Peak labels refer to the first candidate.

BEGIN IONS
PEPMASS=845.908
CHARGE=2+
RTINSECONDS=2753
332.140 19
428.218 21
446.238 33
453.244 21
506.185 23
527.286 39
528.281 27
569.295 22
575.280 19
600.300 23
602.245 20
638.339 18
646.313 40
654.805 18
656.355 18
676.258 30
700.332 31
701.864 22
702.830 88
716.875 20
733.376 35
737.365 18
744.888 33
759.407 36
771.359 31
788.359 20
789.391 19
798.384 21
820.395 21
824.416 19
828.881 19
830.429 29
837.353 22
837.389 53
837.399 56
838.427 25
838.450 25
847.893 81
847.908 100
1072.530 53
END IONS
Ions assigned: y4-H2O at 428.218 | y4 at 446.238 | b4 at 506.185 | y5 at 575.280 | b5-NH3 at 602.245 | y6 at 646.313 | y7 at 759.407 | y8 at 830.429 | prec-NH3++ at 837.389 | y10 at 1072.530
What it could be:
1) NFDELNQALAEGVDR (99%)
Molecular formula: C71H111N21O27; Share of listed intensity explained: 26%; Bonds covered: 7 of 14; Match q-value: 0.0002; Protein: Probable nicotinate-nucleotide pyrophosphorylase [carboxylating] (nadC, A0A5C6L4J6); Protein positions: 204-218; Measured neutral mass: 1689.801 Da; Order not shown by the fragments: N1-E4, N6-Q7, G12-R15

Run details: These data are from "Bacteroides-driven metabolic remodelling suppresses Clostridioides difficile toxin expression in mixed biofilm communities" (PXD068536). Source organism: Phocaeicola dorei CL02T00C15. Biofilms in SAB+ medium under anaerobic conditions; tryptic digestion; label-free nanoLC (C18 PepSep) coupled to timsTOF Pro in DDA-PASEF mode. Conditions of this sample: strain: CL02T00C15; medium: SAB+ broth. Digested with trypsin. Mass spectrometer used: timsTOF Pro.